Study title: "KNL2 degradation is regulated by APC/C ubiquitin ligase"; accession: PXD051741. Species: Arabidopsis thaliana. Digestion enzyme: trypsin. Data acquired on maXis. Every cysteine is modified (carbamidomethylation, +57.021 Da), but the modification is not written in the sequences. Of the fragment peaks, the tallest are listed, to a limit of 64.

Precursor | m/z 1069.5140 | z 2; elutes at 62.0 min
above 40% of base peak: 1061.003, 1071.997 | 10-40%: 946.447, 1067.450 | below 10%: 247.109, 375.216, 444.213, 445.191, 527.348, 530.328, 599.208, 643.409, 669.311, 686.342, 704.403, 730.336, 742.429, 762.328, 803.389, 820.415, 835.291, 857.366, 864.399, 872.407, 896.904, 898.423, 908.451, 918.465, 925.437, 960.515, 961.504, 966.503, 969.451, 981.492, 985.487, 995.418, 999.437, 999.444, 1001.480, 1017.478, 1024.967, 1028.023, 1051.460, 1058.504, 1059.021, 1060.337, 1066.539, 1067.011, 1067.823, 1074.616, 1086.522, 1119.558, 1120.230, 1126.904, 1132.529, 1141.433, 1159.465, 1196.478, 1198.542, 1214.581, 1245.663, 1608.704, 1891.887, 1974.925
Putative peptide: SLSSSGQDMSDTADLLEIIR
Confidence: 90%
Also possible: none
Modifications: none; Bonds covered: 6 of 19; Neutral mass: 2137.013 Da
Explained peaks: y4 (530.328); y5 (643.409); y11 (1245.663); y18^2+ (969.451); b8 (762.328); b12 (1196.478); b16 (1608.704); y19-NH3^2+ (1017.478); b5-H2O (444.213); parent-NH3^2+ (1061.003)